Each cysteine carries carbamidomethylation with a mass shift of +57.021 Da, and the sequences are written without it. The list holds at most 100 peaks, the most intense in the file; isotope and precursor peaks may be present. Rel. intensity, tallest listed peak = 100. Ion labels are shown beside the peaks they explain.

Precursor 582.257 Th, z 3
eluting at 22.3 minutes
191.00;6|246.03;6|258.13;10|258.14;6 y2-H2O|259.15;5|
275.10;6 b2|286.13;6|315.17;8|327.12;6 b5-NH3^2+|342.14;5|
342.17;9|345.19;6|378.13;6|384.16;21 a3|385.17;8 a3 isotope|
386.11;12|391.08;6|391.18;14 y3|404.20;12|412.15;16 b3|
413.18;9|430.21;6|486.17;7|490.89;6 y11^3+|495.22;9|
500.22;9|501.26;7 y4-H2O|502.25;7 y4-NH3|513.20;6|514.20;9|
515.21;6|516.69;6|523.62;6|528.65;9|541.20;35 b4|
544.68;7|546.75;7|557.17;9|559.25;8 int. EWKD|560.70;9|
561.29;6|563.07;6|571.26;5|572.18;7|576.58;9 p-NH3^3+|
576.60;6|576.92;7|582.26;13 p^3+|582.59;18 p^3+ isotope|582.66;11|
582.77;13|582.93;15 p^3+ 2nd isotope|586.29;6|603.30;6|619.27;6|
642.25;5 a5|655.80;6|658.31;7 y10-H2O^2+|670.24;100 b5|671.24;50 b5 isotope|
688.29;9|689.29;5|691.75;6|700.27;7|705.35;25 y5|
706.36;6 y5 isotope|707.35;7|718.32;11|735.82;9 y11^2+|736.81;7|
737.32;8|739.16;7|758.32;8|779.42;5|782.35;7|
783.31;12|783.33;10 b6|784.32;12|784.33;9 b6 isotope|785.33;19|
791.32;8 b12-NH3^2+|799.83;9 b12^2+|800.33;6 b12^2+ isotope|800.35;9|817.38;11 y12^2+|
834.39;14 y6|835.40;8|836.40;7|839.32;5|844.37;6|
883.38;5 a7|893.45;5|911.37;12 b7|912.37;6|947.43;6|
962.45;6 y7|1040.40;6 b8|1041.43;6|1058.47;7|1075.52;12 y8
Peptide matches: {"(pyro)-QYHEELQEWKDEK": "99%"}
Modifications: cyclisation to pyroglutamate on the N-terminus
Molecular formula: C78H109N19O27
Matched intensity: 51%
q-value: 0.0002
Precursor neutral mass: 1743.749 Da

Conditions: Conditions of this sample: organism: Macaca fascicularis; material: sperm. Protease: trypsin. Measurements were performed with timsTOF Pro as the instrument.